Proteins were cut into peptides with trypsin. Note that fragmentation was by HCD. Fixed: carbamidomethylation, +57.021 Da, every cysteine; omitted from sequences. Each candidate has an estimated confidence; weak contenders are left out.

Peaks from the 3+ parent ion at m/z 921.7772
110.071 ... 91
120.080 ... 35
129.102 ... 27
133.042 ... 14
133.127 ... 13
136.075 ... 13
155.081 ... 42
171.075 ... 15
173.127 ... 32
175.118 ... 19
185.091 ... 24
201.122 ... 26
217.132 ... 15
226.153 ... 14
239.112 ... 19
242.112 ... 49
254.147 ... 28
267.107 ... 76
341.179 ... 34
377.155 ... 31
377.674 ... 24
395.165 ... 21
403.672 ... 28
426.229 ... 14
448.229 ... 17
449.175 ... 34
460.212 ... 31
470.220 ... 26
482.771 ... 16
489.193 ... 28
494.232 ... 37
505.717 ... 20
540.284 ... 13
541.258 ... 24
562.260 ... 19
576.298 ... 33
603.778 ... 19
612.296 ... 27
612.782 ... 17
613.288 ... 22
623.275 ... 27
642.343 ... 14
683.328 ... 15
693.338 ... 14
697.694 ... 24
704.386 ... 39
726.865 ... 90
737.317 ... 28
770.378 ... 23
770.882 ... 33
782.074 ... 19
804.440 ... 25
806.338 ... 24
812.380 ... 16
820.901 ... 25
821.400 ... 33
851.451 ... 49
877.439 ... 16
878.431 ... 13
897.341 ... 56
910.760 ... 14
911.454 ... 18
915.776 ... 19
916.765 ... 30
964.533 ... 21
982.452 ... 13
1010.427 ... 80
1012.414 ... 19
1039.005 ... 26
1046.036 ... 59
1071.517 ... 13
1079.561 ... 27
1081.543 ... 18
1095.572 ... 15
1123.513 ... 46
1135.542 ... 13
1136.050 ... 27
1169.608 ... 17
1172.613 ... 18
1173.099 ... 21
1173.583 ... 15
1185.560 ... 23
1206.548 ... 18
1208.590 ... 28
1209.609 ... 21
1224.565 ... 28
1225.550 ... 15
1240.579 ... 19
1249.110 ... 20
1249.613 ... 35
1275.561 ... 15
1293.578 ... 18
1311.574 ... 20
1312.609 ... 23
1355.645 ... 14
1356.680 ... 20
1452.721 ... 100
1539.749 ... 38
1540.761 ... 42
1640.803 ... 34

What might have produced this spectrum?
HEQVENCLLTSPFEDIFKQCLR
Confidence: confident
Close rivals: nothing close

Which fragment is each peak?
y_1 +R 175.118; y_3 +CL 448.229; y_5 +KQ 704.386; y_6 +F 851.451; y_6^2 426.229; y_7 +I 964.533; y_7^2 482.771; y_8 +D 1079.561; y_8^2 540.284; y_9 +E 1208.590; y_11 +PF 1452.721; y_11^2 726.865; y_12 +S 1539.749; y_12^2 770.378; y_13 +T 1640.803; y_13^2 820.901; y_14^2 +L 877.439; y_18^2 1135.542; y_20^2 +QV 1249.110; b_2 +HE 267.107; b_3 +Q 395.165; b_4 +V 494.232; b_5 +E 623.275; b_6 +N 737.317; b_7 +C 897.341; b_7^2 449.175; b_8 +L 1010.427; b_8^2 505.717; b_9 +L 1123.513; b_9^2 562.260; b_10 +T 1224.565; b_10^2 612.782; b_11 +S 1311.574; y_13-17^2 812.380; y_20-17^2 1240.579; b_3-18 377.155; b_10-18 1206.548; b_10-18^2 603.778; b_11-18 1293.578; a_2 239.112; parent-18^3 915.776; internal SP 185.091; internal PFED 489.193; H immonium 110.071; F immonium 120.080; C(cam) immonium 133.042; b_10^2 iso1 613.288; y_12^2 iso1 770.882; y_13^2 iso1 821.400; y_18^2 iso1 1136.050; y_20^2 iso1 1249.613; y_12 iso1 1540.761

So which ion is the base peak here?
m/z 1452.721 is y_11: the last 11 residues (PFEDIFKQCLR), charge 1+.

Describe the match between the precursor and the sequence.
The theoretical value, m/z 921.7792, yields a relative error of -2.1 ppm.